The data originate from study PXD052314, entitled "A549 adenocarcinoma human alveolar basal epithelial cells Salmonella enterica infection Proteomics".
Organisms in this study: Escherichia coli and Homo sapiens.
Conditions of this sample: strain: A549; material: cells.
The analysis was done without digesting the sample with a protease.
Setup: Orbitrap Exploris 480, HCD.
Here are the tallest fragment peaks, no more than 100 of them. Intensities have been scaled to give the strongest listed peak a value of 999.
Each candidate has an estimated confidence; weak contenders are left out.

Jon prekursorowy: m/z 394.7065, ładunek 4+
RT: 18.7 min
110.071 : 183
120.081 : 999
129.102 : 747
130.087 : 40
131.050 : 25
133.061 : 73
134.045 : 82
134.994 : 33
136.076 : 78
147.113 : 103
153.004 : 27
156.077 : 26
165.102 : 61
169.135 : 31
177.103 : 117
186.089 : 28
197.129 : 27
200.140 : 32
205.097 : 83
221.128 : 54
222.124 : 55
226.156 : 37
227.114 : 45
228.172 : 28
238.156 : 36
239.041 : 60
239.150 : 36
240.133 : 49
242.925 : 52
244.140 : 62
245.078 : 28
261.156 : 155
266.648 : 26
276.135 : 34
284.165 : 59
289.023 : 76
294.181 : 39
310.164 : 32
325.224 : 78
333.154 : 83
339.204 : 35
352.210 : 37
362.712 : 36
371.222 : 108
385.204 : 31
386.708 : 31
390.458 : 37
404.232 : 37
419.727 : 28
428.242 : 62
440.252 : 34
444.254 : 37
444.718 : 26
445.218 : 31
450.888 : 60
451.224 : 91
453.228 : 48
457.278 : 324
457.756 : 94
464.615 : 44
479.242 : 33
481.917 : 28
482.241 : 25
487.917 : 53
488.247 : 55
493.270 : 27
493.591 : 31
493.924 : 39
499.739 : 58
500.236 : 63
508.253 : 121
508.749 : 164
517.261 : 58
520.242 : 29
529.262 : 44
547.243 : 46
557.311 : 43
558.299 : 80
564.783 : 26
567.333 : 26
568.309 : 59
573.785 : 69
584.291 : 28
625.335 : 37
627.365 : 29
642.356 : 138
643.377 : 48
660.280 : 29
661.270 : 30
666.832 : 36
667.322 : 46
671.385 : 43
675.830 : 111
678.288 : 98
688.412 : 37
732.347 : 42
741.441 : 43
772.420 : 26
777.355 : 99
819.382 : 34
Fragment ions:
110.07	H immonium
120.08	F immonium
129.10	y1-H2O
130.09	y1-NH3
147.11	y1
186.09	internal GGA
226.16	b2
244.14	b5++
266.65	y4++
294.18	y2
310.16	y5++
450.89	y13+++
451.22	y13+++ 13C
479.24	b10++
493.59	y14+++
493.92	y14+++ 13C
564.78	y11-H2O++
573.79	y11++
643.38	b6
666.83	y13-H2O++
667.32	y13-NH3++
675.83	y13++
Top hit: PKGFGRGGAESHTFK
Confidence: 99%
Molecular formula: C70H106N22O20; Calculated mass: 1574.7954 Da; Mass error: +1.0 ppm; Matched intensity: 40%; Bonds covered: 9 of 14; Protein: Cysteine-rich protein 1 (CRIP1, P50238); Residues: 63-77; Taxon: Homo sapiens